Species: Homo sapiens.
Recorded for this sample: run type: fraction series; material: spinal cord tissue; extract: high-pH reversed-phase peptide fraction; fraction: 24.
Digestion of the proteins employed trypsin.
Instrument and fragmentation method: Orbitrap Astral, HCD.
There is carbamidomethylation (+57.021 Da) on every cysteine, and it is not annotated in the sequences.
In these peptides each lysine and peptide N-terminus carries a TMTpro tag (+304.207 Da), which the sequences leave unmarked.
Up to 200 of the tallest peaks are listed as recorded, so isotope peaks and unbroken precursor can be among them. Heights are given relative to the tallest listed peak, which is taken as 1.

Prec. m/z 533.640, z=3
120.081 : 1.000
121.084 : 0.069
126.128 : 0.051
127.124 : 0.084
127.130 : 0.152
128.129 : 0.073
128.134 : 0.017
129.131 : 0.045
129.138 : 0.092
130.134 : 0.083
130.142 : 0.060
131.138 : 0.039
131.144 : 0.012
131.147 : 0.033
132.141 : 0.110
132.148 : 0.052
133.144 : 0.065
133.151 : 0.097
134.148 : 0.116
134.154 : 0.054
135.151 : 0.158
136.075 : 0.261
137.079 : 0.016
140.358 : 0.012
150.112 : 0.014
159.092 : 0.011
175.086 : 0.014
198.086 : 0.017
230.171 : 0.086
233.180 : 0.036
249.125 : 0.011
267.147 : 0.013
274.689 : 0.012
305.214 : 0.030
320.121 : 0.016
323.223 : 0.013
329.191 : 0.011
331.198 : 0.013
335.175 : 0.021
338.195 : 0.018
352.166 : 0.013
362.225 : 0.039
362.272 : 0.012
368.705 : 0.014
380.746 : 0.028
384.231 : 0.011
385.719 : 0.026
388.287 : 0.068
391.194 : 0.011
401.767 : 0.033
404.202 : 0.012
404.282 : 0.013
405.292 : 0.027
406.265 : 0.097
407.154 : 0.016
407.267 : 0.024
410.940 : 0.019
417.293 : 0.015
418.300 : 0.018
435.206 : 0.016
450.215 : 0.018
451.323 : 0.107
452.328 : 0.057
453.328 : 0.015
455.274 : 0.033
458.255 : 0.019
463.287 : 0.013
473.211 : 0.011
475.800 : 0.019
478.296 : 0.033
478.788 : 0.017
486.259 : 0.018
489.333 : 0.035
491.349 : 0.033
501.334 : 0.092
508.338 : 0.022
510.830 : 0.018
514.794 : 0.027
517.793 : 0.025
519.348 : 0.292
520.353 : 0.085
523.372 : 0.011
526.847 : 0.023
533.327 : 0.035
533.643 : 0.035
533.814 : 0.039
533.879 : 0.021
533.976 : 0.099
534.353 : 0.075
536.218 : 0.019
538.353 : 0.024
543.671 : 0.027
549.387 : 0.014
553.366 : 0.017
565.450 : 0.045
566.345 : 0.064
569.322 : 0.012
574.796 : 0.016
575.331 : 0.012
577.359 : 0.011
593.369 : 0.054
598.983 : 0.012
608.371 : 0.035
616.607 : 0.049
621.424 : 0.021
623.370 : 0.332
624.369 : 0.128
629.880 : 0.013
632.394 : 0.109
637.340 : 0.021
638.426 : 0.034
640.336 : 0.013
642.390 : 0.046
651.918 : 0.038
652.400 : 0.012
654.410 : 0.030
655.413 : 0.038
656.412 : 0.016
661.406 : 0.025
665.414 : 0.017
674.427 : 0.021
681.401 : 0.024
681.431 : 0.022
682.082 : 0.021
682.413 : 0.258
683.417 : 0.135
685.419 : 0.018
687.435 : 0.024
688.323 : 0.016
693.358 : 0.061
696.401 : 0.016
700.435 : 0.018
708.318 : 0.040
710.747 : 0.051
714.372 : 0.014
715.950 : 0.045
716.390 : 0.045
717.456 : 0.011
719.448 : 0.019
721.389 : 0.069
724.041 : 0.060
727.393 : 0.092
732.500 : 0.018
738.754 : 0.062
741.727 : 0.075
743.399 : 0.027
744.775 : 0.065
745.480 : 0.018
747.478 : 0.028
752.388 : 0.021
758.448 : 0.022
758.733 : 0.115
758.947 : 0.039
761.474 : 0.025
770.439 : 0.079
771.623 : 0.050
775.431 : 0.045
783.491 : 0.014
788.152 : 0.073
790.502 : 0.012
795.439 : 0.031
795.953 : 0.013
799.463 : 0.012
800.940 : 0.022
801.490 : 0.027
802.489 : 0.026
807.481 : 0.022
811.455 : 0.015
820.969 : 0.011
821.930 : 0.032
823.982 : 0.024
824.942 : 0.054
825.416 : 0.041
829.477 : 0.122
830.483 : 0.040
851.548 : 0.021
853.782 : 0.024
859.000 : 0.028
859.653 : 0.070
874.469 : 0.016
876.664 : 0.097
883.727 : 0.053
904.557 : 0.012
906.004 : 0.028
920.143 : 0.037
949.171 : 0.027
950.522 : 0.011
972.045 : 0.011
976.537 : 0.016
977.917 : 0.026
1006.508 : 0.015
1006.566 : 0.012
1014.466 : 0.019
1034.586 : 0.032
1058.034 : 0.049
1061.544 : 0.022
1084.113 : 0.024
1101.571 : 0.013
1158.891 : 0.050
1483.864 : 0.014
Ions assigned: 451.323 (y1), 566.345 (y2), 623.370 (y3), 770.439 (y4), 385.719 (y4^2), 406.265 (b1), 519.348 (b2), 682.413 (b3), 829.477 (b4), 976.537 (b5), 501.334 (b2-18), 811.455 (b4-18), 491.349 (a2), 654.410 (a3), 801.490 (a4), 533.643 (p^3), 352.166 (int. FFG), 120.081 (immonium F), 136.075 (immonium Y), 305.214 (cleaved tag), 126.128 (reporter ion), 127.124 (reporter ion), 127.130 (reporter ion), 128.129 (reporter ion), 128.134 (reporter ion), 129.131 (reporter ion), 129.138 (reporter ion), 130.134 (reporter ion), 130.142 (reporter ion), 131.138 (reporter ion), 131.144 (reporter ion), 131.147 (reporter ion), 132.141 (reporter ion), 132.148 (reporter ion), 133.144 (reporter ion), 133.151 (reporter ion), 134.148 (reporter ion), 134.154 (reporter ion), 135.151 (reporter ion), 121.084 (immonium F 13C), 137.079 (immonium Y 13C), 407.267 (b1 13C), 452.328 (y1 13C), 453.328 (y1 13C2), 520.353 (b2 13C), 624.369 (y3 13C), 683.417 (b3 13C), 802.489 (a4 13C), 830.483 (b4 13C)
Plausible peptides:
* TIYFFGDK	0.99
Monoisotopic mass: 1597.9001 Da
Matched intensity: 53%
Observed mass: 1597.898 Da
Stretches of unproven order: none